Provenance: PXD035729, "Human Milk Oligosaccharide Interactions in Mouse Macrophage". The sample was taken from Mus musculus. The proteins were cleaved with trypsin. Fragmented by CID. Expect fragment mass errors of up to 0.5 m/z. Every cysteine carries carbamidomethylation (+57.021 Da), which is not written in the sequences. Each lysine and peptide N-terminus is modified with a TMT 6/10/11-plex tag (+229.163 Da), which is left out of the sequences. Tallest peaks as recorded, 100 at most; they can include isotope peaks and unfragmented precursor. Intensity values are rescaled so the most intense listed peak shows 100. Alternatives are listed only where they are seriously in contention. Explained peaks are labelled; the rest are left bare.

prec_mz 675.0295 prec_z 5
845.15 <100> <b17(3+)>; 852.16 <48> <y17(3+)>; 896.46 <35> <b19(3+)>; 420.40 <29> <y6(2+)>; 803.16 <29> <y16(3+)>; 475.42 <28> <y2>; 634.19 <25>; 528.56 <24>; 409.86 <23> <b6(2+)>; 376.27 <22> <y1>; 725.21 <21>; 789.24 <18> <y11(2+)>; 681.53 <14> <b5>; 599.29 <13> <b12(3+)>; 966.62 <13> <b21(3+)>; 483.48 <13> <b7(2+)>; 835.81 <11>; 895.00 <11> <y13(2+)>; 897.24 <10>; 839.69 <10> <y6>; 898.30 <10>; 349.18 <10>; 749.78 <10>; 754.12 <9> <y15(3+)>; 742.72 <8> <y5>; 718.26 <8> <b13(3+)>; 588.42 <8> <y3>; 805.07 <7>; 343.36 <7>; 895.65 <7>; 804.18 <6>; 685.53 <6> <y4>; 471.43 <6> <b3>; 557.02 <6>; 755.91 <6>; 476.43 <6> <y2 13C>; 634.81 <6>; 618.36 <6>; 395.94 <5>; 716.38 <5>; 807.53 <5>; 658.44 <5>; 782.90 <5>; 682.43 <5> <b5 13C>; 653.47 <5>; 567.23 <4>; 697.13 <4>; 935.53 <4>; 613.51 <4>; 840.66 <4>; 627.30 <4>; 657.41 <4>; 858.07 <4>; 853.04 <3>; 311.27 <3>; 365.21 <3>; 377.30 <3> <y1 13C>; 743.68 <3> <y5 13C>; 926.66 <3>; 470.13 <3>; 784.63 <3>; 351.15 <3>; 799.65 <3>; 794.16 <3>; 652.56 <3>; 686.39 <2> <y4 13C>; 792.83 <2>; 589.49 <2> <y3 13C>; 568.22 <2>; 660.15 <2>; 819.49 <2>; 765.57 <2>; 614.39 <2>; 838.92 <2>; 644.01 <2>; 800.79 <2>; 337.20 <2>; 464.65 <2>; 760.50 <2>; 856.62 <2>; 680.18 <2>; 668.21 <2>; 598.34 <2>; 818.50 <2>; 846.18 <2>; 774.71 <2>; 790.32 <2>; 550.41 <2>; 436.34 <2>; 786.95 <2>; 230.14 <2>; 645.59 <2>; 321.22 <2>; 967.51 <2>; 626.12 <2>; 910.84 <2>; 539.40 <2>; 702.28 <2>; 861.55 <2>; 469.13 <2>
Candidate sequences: {"AGLPLHFFIKPDKLPGLPGPLVK": "99%"}
Formula: C153[13C]16H272N32[15N]4O34
Calculated monoisotopic mass: 3370.1080 Da
Cleavages seen: 14 of 22
Taxon: Mus musculus
Measured neutral mass: 3370.111 Da
Stretches of unproven order: A1-L3, P4-L5, I9-K10, P11-D12, L14-L17